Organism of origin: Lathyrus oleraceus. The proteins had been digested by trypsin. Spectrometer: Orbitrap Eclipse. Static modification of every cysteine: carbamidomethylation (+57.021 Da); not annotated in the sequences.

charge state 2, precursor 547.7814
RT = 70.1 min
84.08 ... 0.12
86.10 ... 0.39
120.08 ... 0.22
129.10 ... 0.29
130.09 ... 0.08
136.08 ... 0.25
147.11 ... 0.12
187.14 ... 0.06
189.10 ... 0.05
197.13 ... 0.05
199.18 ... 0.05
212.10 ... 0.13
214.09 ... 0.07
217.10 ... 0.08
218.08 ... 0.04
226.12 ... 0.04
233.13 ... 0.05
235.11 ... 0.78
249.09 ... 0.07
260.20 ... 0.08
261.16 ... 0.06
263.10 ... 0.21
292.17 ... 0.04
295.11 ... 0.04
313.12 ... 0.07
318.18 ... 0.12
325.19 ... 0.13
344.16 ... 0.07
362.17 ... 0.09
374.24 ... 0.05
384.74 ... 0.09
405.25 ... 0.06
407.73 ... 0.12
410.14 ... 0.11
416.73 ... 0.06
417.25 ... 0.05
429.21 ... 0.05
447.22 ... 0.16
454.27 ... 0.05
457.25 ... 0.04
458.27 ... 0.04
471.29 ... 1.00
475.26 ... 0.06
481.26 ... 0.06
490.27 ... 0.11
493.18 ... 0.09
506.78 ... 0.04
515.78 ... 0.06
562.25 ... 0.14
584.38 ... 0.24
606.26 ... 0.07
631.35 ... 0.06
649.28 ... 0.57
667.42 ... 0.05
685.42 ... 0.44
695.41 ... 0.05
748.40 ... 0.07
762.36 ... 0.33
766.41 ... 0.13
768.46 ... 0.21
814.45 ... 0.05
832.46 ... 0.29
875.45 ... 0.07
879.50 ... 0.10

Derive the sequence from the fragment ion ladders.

With a charge of 2+, the precursor at m/z 547.7814 amounts to 1093.548 Da as a neutral molecule.

Beginning at water plus a proton (19.018), read the y ions from the C-terminus:
y1 147.11: +128.09 = K
y2 260.20: +113.09 = L/I
y3 374.24: +114.04 = N
y4 471.29: +97.05 = P
y5 584.38: +113.09 = L/I
y6 685.42: +101.04 = T
y7 832.46: +147.04 = M(+15.99)
Step from the last y ion to MH+: 262.10 = maybe D + F, or M + M; order not shown

For the b series, read from the N-terminus and start from a proton (1.007):
b2 263.10: +262.09 = maybe D + F, or M + M; order not shown
b3 410.14: +147.04 = M(+15.99)

Reading, N- to C-terminus: <262.09>M[Oxidation]TLPNLK (unresolved stretches are given as masses). Any L could be I.

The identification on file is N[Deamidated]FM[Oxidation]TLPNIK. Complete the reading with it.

262.09 = N[Deamidated]F (calculated 262.095)
Its calculated mass is 1093.548 Da, and the precursor gives 1093.548.

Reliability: 99%
Annotated peaks: {"147.11": "y1 +K", "260.20": "y2 +I", "374.24": "y3 +N", "471.29": "y4 +P", "584.38": "y5 +L", "685.42": "y6 +T", "832.46": "y7 +M[Oxidation]", "416.73": "y7++", "490.27": "y8++ +F", "263.10": "b2 +N[Deamidated]F", "410.14": "b3 +M[Oxidation]", "129.10": "y1-H2O", "130.09": "y1-NH3", "454.27": "y4-NH3", "667.42": "y6-H2O", "768.46": "y7-CH4SO", "814.45": "y7-H2O", "384.74": "y7-CH4SO++", "407.73": "y7-H2O++", "458.27": "y8-CH4SO++", "481.26": "y8-H2O++", "493.18": "b4-H2O", "606.26": "b5-H2O", "235.11": "a2", "515.78": "precursor-CH4SO++", "212.10": "internal PN", "249.09": "internal M[Oxidation]T", "295.11": "internal FM[Oxidation]", "325.19": "internal LPN", "344.16": "internal M[Oxidation]TL-H2O", "362.17": "internal M[Oxidation]TL", "84.08": "imm K-NH3", "86.10": "imm L/I", "120.08": "imm F"}